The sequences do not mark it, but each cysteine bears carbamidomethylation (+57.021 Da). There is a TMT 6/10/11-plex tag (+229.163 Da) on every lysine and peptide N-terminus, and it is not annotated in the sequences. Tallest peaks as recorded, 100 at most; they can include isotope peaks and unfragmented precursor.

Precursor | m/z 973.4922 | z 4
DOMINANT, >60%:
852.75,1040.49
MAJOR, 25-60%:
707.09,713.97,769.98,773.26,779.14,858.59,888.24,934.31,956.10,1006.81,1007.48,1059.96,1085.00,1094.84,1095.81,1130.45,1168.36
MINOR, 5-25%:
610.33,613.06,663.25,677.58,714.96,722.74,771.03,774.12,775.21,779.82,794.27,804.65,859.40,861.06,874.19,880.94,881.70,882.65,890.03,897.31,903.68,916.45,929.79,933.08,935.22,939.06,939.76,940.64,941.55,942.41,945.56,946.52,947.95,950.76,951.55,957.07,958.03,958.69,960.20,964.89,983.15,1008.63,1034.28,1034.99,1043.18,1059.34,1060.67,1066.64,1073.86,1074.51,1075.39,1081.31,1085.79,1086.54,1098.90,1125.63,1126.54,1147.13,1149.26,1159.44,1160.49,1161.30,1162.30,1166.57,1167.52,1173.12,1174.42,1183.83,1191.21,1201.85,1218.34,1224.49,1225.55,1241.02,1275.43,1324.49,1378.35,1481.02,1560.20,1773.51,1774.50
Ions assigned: 707.09: b17+++, 722.74: b13++, 773.26: y7+, 774.12: y7+ isotope, 779.14: b14++ or y20+++, 852.75: b15++, 880.94: b16++, 945.56: y9+, 946.52: y9+ isotope, 1040.49: b27+++, 1059.96: b17++, 1074.51: y10+, 1094.84: y19++, 1166.57: b10-H2O+, 1168.36: y20++, 1224.49: y21++ or b11-NH3+, 1275.43: y22++
Match: AHGALTSDN(+0.98)SGTTLFGKPEPMSSAEATPTASEIR - 60%
Precursor neutral mass: 3889.940 Da

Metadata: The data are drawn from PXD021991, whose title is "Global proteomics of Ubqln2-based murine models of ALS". Organisms in this study: Homo sapiens and Mus musculus. Experimental condition: material: hippocampus; tmt channels: Ubqln2 knockout and wild type littermates mixed; method: TMT10-plex SPS-MS3, Orbitrap Fusion; fraction: 5. Peptides were produced with trypsin as the protease. Precursor fragmentation: CID. Low-resolution MS/MS; allow 0.5 m/z on fragment masses.